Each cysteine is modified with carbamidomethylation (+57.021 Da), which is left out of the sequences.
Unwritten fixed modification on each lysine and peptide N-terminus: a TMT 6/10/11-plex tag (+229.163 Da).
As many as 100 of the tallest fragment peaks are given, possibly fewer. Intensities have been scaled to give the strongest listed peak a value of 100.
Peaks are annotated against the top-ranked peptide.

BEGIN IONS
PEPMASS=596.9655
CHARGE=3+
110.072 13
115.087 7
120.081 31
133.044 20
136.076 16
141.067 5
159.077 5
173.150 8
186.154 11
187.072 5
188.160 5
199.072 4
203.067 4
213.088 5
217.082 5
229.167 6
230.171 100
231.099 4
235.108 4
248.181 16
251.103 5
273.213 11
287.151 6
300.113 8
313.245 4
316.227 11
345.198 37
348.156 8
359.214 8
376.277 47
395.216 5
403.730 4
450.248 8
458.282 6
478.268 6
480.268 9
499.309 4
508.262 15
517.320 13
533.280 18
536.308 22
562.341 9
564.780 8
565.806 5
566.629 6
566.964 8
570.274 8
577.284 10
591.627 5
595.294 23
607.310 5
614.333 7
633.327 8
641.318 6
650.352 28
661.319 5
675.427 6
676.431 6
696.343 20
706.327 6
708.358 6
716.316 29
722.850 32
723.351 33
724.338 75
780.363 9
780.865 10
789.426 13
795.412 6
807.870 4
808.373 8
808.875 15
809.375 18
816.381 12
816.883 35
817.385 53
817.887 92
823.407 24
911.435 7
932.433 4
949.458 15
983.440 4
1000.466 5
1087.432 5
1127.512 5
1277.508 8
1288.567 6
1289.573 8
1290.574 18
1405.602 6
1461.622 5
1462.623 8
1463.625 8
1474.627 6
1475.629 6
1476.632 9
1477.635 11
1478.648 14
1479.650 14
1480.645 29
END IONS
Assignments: {"imm(C(cam))": 133.04, "imm(Y)": 136.08, "tag ion": 230.17, "b1": 345.20, "y1": 376.28, "y4-17^2": 395.22, "y4^2": 403.73, "a2": 480.27, "b2": 508.26, "y6^2": 533.28, "y2": 536.31, "b7^2": 570.27, "b3-18": 577.28, "b3": 595.29, "y3-17": 633.33, "y8^2": 641.32, "y3": 650.35, "a4": 696.34, "b4-18": 706.33, "y9^2": 722.85, "y9^2 13C": 723.35, "b4": 724.34, "y4-17": 789.43, "a5": 795.41, "b5": 823.41, "y5-17": 949.46, "b6": 983.44}
First choice: N[Deamidated]YSEVCRNCK
Match confidence: very high
Matched intensity: 44%
Bond coverage: 9 of 9
Observed mass: 1787.875 Da

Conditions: Organism of origin: Mus musculus. Sample conditions: strain: C57BL/6J; material: pancreatic islets.